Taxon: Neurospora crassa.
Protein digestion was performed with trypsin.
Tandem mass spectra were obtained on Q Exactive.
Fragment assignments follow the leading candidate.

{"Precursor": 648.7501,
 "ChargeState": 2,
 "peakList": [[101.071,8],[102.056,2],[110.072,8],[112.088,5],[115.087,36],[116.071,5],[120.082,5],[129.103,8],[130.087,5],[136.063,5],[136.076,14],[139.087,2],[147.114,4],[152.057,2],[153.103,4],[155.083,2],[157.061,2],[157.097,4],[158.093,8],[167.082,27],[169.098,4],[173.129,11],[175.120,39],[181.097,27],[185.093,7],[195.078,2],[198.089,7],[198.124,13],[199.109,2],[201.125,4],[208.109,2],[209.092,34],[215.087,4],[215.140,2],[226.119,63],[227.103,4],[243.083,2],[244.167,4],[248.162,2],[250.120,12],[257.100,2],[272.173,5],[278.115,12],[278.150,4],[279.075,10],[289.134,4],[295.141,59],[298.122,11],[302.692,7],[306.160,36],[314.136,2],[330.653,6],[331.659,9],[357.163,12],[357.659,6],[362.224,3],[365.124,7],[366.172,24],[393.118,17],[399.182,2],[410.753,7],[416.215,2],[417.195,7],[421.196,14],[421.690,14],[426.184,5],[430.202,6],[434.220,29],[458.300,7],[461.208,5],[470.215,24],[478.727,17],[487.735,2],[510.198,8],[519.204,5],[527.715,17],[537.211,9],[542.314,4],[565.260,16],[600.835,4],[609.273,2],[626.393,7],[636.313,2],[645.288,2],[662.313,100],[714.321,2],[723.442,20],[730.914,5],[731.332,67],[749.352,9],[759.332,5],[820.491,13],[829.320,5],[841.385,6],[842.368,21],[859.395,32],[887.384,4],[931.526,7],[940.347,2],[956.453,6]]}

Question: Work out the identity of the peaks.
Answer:
mz,ion
662.313,y5
731.332,y6-H3PO4
175.120,y1
306.160,y2
859.395,y7-H3PO4
434.220,y3
366.172,y6-H3PO4++
478.727,y8-H3PO4++
527.715,y8++
393.118,int(PQS[+79.9663])
565.260,y4
357.163,int(MPQ)
537.211,b5-H3PO4
331.659,y5++
101.071,Q immonium
158.093,y1-NH3
417.195,y3-NH3
956.453,y8-H3PO4
430.202,y7-H3PO4++
112.088,R-NH3 immonium
829.320,y6
519.204,y8-NH3++
289.134,y2-NH3
215.087,a2
940.347,y7-NH3
645.288,y5-NH3
243.083,b2

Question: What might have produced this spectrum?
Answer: [-17.0265]-QMPQS[+79.9663]PMQMR [0.99]

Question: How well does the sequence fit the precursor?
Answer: The deviation from the calculated m/z of 648.7504 is -0.4 ppm.